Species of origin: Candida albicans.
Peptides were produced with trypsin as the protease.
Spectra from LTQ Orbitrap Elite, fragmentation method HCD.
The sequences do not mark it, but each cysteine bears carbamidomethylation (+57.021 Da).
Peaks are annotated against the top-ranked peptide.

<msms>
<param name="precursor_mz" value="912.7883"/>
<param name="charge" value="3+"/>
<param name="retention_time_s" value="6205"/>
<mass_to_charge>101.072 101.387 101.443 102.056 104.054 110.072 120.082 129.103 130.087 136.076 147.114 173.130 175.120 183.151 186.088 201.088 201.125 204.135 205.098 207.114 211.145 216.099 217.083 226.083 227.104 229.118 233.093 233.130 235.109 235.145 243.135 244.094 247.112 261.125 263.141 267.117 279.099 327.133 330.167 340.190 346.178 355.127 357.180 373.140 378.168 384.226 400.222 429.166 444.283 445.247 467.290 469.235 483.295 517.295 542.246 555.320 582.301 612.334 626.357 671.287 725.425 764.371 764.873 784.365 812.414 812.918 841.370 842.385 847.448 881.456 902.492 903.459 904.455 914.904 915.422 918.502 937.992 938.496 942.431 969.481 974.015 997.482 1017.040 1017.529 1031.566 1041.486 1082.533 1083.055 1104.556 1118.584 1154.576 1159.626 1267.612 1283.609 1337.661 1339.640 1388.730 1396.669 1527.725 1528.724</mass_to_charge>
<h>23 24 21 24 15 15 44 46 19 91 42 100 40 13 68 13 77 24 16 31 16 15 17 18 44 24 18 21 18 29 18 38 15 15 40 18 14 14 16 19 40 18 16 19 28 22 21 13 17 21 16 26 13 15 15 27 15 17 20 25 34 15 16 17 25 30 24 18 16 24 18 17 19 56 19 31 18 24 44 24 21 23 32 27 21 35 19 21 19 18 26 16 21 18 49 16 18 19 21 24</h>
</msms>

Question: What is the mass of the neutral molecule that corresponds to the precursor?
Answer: The value is 2735.343 Da, the product of (m/z − 1.00728) and 3.

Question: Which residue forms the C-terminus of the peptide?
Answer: Lysine, K.

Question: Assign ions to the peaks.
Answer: {"173.130": "a2", "201.125": "b2", "129.103": "y1-H2O", "147.114": "y1", "1017.040": "y19 2+", "918.502": "y8", "938.496": "y17 2+ isotope", "881.456": "y16 2+", "102.056": "Imm-E", "101.072": "Imm-Q", "1031.566": "y9", "1082.533": "y20 2+", "130.087": "y1-NH3", "937.992": "y17 2+", "1388.730": "y12", "1159.626": "y10", "847.448": "y7", "330.167": "b3", "517.295": "y4", "104.054": "Imm-M"}

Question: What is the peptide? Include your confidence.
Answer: SLENEMSALNSTATQQIASKDEQIK 0.99

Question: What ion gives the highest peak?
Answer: At m/z 173.130 the ion is a2, which denotes the first 2 residues (SL), charge 1+, minus CO.

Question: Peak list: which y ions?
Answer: y1, y4, y7, y8, y9, y10, y12, y16, y17, y19 and y20.